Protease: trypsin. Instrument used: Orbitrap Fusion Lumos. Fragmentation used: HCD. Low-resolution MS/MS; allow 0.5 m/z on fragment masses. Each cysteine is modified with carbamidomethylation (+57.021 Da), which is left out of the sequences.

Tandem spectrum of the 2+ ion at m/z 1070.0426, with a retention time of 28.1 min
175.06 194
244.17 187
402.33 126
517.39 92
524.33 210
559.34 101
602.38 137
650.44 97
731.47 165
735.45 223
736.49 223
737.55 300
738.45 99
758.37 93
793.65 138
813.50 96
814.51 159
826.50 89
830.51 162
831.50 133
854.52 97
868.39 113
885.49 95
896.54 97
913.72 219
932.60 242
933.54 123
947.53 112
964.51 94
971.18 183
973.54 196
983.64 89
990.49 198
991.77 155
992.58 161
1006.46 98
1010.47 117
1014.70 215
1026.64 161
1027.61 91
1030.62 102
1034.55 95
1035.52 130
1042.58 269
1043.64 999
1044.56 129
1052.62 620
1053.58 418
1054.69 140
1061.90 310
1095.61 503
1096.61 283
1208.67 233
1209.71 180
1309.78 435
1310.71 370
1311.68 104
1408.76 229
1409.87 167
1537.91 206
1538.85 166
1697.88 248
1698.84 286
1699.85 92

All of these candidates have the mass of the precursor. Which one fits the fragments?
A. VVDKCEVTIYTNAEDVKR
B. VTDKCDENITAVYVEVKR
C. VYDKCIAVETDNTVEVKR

The answer is A. b and y ions matched: 17 for A, 3 for B and 6 for C.

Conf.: 99%
Peak annotations: y1 175.06, y3 402.33, y4 517.39, y7 831.50, y8 932.60, y9 1095.61, y10 1208.67, y11 1309.78, y12 1408.76, y13 1537.91, y14 1697.88, y15^2+ 913.72, y16^2+ 971.18, b5 602.38, b6 731.47, b7 830.51, y7-17 814.51, b9-18 1026.64, y7-18 or b7-17 813.50, prec-17^2+ 1061.90, y8 isotope 933.54, y9 isotope 1096.61, y10 isotope 1209.71, y11 isotope 1310.71, y12 isotope 1409.87, y13 isotope 1538.85, y14 isotope 1698.84